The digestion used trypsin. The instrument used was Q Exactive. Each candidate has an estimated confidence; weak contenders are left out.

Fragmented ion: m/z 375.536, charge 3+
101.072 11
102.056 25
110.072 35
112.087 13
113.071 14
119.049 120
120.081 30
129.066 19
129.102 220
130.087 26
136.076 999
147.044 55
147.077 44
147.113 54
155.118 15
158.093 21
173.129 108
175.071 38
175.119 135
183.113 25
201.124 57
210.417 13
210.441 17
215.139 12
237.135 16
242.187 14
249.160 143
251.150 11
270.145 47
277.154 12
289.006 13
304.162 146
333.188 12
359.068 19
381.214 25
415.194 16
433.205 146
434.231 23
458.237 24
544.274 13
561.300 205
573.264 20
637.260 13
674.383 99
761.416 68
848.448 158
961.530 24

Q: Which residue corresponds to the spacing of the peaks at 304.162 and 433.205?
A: The peaks are 129.043 apart, matching glutamate (E) with residue mass 129.043.

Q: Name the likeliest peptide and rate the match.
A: YLSSLKEER (99%)

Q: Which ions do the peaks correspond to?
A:
y1: 175.119
y2: 304.162
y3: 433.205
y4: 561.300
y5: 674.383
y6: 761.416
y6 2+: 381.214
y7: 848.448
y8: 961.530
b2: 277.154
y1-NH3: 158.093
y3-H2O: 415.194
y4-NH3: 544.274
a2: 249.160
int SS-CO: 147.077
int LS-CO: 173.129
int SS: 175.071
int LS-H2O: 183.113
int LS: 201.124
int LK: 242.187
Imm-E: 102.056
Imm-R-NH3: 112.087
Imm-Y: 136.076

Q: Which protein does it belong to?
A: 6-phosphogluconate dehydrogenase, NAD(+)-dependent, decarboxylating (gntZ, P12013), residues 287 to 295.

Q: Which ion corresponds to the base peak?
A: m/z 136.076 is identified as Imm-Y, representing the immonium ion of tyrosine.

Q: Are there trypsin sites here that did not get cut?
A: 1, after K6.

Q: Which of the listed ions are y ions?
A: y1, y2, y3, y4, y5, y6, y7 and y8.